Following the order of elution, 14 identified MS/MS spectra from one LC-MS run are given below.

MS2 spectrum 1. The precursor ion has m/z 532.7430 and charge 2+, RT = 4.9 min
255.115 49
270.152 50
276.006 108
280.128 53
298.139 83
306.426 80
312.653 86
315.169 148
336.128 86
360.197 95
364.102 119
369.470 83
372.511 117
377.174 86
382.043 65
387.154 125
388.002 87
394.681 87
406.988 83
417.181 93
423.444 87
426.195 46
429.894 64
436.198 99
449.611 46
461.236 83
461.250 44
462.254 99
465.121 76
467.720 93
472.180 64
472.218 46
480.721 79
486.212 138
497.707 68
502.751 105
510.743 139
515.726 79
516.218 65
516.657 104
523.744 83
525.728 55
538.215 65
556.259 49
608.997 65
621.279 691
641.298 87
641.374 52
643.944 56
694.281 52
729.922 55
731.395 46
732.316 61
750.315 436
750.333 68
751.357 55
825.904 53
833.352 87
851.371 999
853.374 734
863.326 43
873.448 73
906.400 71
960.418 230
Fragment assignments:
- 360.197: y4
- 461.250: y5 +T
- 621.279: y6 +C[+57.0215]
- 750.315: y7 +E
- 851.371: y8 +T
- 426.195: y8^2
- 315.169: b3 +NVT
- 732.316: y7-H2O
- 833.352: y8-H2O
- 417.181: y8-H2O^2
- 298.139: b3-NH3
- 523.744: precursor-H2O^2
Leading candidate: NVTEC[+57.0215]TGGAR [99%]

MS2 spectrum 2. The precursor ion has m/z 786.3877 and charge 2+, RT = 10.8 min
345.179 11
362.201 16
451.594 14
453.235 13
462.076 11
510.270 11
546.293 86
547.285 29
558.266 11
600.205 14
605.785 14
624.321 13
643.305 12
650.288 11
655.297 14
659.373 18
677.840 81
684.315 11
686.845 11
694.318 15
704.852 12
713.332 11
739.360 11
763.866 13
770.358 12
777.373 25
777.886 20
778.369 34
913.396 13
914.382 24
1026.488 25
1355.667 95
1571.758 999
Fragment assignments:
- 362.201: y3 +NTK
- 546.293: y5 +PS
- 659.373: y6 +L
- 684.315: b6
- 913.396: b8 +ND
- 1026.488: b9 +L
- 605.785: b11^2 +PS
- 713.332: b13^2 +NT
- 345.179: y3-NH3
- 777.373: precursor-H2O^2
- 1571.758: precursor
Leading candidate: SMHATRNDLPSNTK [90%]

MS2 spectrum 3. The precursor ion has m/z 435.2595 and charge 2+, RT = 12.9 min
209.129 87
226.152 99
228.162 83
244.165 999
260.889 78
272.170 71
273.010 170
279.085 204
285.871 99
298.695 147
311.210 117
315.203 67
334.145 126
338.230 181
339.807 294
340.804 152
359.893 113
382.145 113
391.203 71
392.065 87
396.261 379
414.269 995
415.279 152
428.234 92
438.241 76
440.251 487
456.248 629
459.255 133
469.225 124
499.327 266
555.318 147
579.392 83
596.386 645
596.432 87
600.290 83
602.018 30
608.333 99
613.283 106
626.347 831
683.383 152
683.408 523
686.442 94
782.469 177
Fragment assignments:
- 244.165: y2 +PK
- 315.203: y3 +A
- 499.327: y5 +LA
- 555.318: b5
- 626.347: b6 +A
- 608.333: b6-H2O
Leading candidate: QIELAAPK [85%]

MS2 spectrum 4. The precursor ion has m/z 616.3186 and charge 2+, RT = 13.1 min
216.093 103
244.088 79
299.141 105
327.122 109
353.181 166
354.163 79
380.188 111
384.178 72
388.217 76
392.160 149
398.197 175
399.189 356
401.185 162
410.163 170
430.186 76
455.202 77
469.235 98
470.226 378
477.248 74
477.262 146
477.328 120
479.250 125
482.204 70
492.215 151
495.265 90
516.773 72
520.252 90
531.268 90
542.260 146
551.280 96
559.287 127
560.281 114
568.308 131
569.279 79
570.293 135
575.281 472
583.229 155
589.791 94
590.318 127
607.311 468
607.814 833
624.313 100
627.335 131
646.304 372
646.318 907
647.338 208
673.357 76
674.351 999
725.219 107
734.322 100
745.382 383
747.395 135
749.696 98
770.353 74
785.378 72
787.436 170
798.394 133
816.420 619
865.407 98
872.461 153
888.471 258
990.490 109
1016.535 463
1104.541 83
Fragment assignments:
- 388.217: y4
- 559.287: y7 +GGG
- 646.318: y8 +S
- 745.382: y9 +V
- 816.420: y10 +A
- 1016.535: y12 +SI
- 673.357: b7
- 542.260: y7-NH3
- 398.197: b4-H2O
- 399.189: b4-NH3
- 469.235: b5-H2O
- 470.226: b5-NH3
- 568.308: b6-H2O
- 770.353: b9-NH3
- 607.311: precursor-H2O^2
- 607.814: precursor-NH3^2
Leading candidate: QSSIAVSGGGGPSK [90%]

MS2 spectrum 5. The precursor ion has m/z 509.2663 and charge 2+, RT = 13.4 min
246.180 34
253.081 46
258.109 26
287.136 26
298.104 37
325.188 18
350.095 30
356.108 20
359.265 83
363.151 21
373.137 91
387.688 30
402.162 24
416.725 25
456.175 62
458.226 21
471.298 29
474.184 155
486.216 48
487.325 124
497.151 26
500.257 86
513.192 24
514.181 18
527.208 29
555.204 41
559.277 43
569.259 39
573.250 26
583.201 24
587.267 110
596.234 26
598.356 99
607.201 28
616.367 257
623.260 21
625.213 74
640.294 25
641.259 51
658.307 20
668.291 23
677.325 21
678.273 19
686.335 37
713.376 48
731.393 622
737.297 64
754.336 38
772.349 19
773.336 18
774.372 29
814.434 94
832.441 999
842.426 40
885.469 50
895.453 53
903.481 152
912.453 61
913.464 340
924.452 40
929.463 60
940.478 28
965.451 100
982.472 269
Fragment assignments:
- 246.180: y2 +VK
- 359.265: y3 +I
- 487.325: y4 +Q
- 616.367: y5 +E
- 731.393: y6 +D
- 832.441: y7 +T
- 416.725: y7^2
- 903.481: y8 +A
- 287.136: b3 +NAT
- 402.162: b4 +D
- 772.349: b7 +EQI
- 598.356: y5-H2O
- 713.376: y6-H2O
- 814.434: y7-H2O
- 885.469: y8-H2O
- 513.192: b5-H2O
- 514.181: b5-NH3
- 641.259: b6-H2O
- 754.336: b7-H2O
- 500.257: precursor-H2O^2
- 258.109: internal-EQ
- 373.137: internal-DEQ
- 474.184: internal-TDEQ
Leading candidate: NATDEQIVK [99%]

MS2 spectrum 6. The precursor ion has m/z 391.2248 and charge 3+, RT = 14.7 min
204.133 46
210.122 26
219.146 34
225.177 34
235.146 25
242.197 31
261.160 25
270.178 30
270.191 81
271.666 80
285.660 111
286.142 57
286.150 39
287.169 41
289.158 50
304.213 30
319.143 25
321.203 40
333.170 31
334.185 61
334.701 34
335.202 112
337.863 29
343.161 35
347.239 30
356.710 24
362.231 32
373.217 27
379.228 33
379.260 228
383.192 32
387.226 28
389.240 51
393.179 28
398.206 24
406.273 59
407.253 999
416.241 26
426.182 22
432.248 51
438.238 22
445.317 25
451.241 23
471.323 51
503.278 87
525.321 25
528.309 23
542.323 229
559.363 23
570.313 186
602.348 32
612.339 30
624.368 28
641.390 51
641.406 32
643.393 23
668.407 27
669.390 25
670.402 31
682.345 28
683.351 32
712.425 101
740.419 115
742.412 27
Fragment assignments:
- 432.248: y4
- 503.278: y5 +A
- 602.348: y6 +V
- 270.191: b2 +RL
- 407.253: b3 +H
- 204.133: b3^2
- 570.313: b4 +Y
- 285.660: b4^2
- 669.390: b5 +V
- 335.202: b5^2
- 740.419: b6 +A
- 389.240: b3-H2O
- 242.197: a2
- 379.260: a3
- 542.323: a4
- 641.390: a5
- 712.425: a6
- 286.142: internal-AVD
Leading candidate: RLHYVAVDAK [99%]

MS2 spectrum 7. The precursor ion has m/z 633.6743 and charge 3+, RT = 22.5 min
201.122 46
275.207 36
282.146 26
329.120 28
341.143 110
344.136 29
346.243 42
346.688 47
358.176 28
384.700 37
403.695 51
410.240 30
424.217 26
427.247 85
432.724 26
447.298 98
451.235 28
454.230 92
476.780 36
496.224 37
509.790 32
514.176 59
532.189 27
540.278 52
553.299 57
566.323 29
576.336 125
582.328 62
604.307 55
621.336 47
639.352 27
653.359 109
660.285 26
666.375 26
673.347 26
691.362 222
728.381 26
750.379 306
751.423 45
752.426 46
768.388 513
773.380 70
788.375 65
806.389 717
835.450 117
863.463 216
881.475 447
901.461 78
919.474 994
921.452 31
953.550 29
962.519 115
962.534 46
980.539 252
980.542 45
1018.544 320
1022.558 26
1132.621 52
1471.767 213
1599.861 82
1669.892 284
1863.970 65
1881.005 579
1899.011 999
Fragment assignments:
- 275.207: y2 +KK
- 346.243: y3 +A
- 447.298: y4 +T
- 576.336: y5 +E
- 691.362: y6 +D
- 806.389: y7 +D
- 403.695: y7^2
- 919.474: y8 +L
- 1018.544: y9 +V
- 566.323: y10^2 +L
- 1471.767: y13 +PNE
- 1599.861: y14 +K
- 639.352: b6
- 768.388: b7 +E
- 384.700: b7^2
- 881.475: b8 +L
- 980.542: b9 +V
- 673.347: y6-H2O
- 788.375: y7-H2O
- 901.461: y8-H2O
- 451.235: y8-H2O^2
- 282.146: b3-H2O
- 410.240: b4-H2O
- 621.336: b6-H2O
- 750.379: b7-H2O
- 863.463: b8-H2O
- 432.724: b8-NH3^2
- 962.534: b9-H2O
- 201.122: a2
- 1899.011: precursor
- 454.230: internal-PNEL
- 553.299: internal-PNELV
Leading candidate: EVAKPNELVLDDETAKK [99%]

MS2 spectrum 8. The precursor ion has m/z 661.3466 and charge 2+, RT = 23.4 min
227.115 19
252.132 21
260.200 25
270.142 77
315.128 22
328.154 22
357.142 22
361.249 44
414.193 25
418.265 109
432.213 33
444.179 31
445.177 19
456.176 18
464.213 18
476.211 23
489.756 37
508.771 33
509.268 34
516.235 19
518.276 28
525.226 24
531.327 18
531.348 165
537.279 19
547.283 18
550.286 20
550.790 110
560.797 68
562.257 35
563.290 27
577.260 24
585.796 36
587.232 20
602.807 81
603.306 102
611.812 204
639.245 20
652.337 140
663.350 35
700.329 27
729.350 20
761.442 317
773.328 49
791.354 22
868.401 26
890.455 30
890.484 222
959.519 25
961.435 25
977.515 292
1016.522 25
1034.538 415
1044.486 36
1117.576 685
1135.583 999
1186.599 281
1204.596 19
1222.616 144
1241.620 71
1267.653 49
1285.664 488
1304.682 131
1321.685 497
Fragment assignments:
- 260.200: y2 +LK
- 361.249: y3 +T
- 418.265: y4 +G
- 531.348: y5 +L
- 761.442: y7 +TE
- 890.484: y8 +E
- 977.515: y9 +S
- 1034.538: y10 +G
- 1135.583: y11 +T
- 1222.616: y12 +S
- 611.812: y12^2
- 432.213: b5
- 1016.522: y10-H2O
- 508.771: y10-H2O^2
- 1117.576: y11-H2O
- 1204.596: y12-H2O
- 602.807: y12-H2O^2
- 603.306: y12-NH3^2
- 270.142: b3-H2O
- 773.328: b8-H2O
- 1044.486: b11-H2O
- 652.337: precursor-H2O^2
- 1321.685: precursor
- 509.268: y10-H2O^2+i
Leading candidate: VSTGSETELGTLK [99%]

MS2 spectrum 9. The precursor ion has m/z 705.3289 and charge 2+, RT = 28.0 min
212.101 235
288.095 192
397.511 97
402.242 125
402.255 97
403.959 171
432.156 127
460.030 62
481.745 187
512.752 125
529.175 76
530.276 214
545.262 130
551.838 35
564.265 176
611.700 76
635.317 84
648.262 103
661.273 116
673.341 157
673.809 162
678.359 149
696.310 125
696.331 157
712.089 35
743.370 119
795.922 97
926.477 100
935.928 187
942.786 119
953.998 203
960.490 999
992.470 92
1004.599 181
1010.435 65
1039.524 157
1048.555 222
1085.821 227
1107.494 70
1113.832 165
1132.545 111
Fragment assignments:
- 402.242: y4
- 678.359: y6 +FE
- 960.490: y9 +PNA
- 661.273: b6
- 545.262: y10-H2O^2
- 432.156: b4-H2O
- 696.331: precursor-H2O^2
Leading candidate: NTSM[+15.9949]PNAFEGAVR [90%]

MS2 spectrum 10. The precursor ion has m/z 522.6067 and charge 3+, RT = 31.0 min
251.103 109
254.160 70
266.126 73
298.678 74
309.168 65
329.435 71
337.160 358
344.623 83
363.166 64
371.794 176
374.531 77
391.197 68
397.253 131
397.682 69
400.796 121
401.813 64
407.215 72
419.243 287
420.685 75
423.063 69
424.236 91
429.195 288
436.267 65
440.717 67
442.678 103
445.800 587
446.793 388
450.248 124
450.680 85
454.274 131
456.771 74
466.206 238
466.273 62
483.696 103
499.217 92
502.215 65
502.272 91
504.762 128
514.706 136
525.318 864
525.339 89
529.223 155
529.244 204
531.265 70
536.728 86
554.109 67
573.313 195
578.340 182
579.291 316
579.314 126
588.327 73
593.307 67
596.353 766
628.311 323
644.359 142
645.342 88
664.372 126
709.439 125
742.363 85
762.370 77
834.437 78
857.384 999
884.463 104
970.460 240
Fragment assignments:
- 397.253: y3 +HLK
- 454.274: y4 +G
- 525.318: y5 +A
- 596.353: y6 +A
- 298.678: y6^2
- 709.439: y7 +L
- 644.359: y12^2
- 529.244: b4
- 628.311: b5 +V
- 742.363: b6 +N
- 857.384: b7 +D
- 429.195: b7^2
- 970.460: b8 +L
- 436.267: y4-H2O
- 579.314: y6-NH3
- 363.166: b6-NH3^2
- 420.685: b7-NH3^2
- 251.103: a2
- 266.126: internal-AGH
- 466.206: internal-HVND
Leading candidate: DYIHVNDLAAGHLK [99%]

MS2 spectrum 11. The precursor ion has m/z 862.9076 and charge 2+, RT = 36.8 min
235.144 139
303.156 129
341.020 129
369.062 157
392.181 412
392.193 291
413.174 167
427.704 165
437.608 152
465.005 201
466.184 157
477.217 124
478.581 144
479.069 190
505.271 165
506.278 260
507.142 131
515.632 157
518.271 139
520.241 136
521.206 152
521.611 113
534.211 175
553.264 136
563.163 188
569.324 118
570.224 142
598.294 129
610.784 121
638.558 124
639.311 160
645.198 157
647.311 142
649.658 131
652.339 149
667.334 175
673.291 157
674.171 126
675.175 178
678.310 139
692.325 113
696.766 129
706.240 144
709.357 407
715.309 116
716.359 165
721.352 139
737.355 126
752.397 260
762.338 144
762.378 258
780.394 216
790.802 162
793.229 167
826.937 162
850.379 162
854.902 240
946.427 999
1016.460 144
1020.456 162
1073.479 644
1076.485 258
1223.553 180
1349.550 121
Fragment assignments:
- 1016.460: y10
- 1073.479: y11 +G
- 610.784: y12^2 +F
- 667.334: y13^2 +L
- 392.181: b3 +YVE
- 505.271: b4 +L
- 652.339: b5 +F
- 709.357: b6 +G
- 780.394: b7 +A
- 762.378: b7-H2O
- 235.144: a2
- 752.397: a7
Leading candidate: YVELFGAPSDNNAATR [90%]

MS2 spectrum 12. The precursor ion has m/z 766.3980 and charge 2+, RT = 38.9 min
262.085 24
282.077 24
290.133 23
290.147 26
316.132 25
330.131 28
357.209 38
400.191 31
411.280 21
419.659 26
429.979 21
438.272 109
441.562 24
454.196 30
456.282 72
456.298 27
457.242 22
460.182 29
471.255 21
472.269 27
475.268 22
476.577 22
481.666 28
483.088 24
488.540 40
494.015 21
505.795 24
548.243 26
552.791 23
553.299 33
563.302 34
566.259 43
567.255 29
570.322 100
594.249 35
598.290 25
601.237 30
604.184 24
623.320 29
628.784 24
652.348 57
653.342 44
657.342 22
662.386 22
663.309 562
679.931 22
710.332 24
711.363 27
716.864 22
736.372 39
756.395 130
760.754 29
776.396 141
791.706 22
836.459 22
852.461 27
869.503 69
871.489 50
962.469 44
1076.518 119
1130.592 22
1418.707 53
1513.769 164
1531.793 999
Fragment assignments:
- 290.147: y2 +DR
- 566.259: y4 +FE
- 663.309: y5 +P
- 776.396: y6 +I
- 962.469: y7 +W
- 1076.518: y8 +N
- 652.348: y10^2 +KV
- 1418.707: y11 +D
- 357.209: b3 +IDK
- 456.282: b4 +V
- 570.322: b5 +N
- 756.395: b6 +W
- 869.503: b7 +I
- 548.243: y4-H2O
- 438.272: b4-H2O
- 553.299: b5-NH3
- 852.461: b7-NH3
- 475.268: b8-NH3^2
- 1531.793: precursor
- 457.242: internal-DKVN
Leading candidate: IDKVNWIPFEDR [99%]

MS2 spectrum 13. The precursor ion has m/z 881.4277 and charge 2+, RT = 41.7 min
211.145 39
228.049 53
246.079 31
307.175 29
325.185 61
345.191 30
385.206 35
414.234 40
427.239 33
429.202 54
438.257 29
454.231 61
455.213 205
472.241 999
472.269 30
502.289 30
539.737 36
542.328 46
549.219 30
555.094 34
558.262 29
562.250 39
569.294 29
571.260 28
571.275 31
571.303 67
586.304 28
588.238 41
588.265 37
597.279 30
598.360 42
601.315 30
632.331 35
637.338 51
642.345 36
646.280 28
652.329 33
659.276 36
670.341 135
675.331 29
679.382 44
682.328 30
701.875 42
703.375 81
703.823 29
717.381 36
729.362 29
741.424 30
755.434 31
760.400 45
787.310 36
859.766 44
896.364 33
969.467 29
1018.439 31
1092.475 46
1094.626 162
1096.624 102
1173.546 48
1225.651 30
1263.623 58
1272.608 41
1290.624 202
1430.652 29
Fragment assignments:
- 472.241: y4
- 571.303: y5 +V
- 632.331: b6
- 703.375: b7 +A
- 760.400: b8 +G
- 1092.475: b11 +DC[+57.0215]G
- 1290.624: b13 +VV
- 454.231: y4-H2O
- 455.213: y4-NH3
- 1018.439: b10-NH3
- 1173.546: b12-H2O
- 1272.608: b13-H2O
- 211.145: internal-PL
- 325.185: internal-PLN
Leading candidate: LVFGSQAGDC[+57.0215]GVVPLNE [90%]

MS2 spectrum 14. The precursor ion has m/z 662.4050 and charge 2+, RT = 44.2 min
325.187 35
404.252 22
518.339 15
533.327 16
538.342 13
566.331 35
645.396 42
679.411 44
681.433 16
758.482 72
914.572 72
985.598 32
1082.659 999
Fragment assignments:
- 404.252: y4
- 645.396: y6 +QI
- 758.482: y7 +L
- 914.572: y9 +GV
- 985.598: y10 +A
- 1082.659: y11 +P
- 566.331: b7
- 679.411: b8 +L
- 325.187: internal-PAGV
Leading candidate: AGIPAGVLQIVTGK [90%]

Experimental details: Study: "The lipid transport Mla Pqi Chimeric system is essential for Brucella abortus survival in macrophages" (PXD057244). Biological source: Brucella abortus. Sample conditions: material: cell lysate; extract: Strep-tag affinity pull-down of MpcA (MagStrep XT beads). The peptides result from digestion with trypsin. Measured on timsTOF Pro.